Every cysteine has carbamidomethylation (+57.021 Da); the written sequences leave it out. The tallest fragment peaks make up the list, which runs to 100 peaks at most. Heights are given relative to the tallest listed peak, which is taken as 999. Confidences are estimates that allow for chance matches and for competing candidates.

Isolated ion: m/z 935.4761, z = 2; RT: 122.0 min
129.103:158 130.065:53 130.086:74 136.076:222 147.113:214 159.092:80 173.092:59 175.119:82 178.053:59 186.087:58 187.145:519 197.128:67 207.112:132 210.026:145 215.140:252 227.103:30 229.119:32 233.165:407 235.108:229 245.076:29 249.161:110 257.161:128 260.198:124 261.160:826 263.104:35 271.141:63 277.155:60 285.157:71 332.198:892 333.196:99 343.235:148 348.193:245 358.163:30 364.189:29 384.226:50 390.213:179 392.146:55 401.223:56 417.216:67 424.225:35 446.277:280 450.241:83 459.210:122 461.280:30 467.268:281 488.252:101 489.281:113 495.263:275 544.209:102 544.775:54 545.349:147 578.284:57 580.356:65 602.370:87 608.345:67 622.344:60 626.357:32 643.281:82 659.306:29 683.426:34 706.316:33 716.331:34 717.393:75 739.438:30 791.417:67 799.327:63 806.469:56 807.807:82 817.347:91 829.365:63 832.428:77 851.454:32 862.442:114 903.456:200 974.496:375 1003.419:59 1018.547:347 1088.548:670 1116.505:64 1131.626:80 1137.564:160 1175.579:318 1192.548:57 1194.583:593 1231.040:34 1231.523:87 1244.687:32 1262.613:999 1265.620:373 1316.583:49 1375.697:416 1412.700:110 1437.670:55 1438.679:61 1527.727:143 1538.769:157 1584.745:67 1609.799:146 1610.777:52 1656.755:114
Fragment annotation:
129.10 → y1-H2O
130.09 → y1-NH3
136.08 → Imm-Y
147.11 → y1
159.09 → Imm-W
207.11 → int(AY-CO)
227.10 → int(PE)
233.17 → a2
235.11 → int(AY)
249.16 → int(YI-CO)
260.20 → y2
261.16 → b2
277.16 → int(YI)
332.20 → b3
348.19 → int(LAY)
364.19 → int(YIS)
446.28 → y3
461.28 → int(LAYI)
467.27 → a4
495.26 → b4
544.21 → int(PEAMD)
544.78 → y9^2
545.35 → y4
608.35 → b5
643.28 → int(PEAMDV)
791.42 → y6
1088.55 → y9
1175.58 → y10
1262.61 → y11
1375.70 → y12
1538.77 → y13
1609.80 → y14
Potential peptides: {"FLAYISSPEAMDVWLK": "99%"}
Modifications: none | Elemental formula: C89H132N18O24S | Bond coverage: 11 of 15 | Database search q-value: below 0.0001 | Order taken from the database: F1-L2, P8-A10, M11-D12
Likely interfering peptide: TIEDFAGYAADDLVGWK [z=2] - b2 215.14, y2 333.20, y3 390.21, b4 459.21, y4 489.28, y5 602.37, y6 717.39, y7 832.43, y8 903.46, y9 974.50, y10 1137.56, y11 1194.58, y12 1265.62, y15 1656.76

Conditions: Enzyme: trypsin. Mass spectrometer: Q Exactive.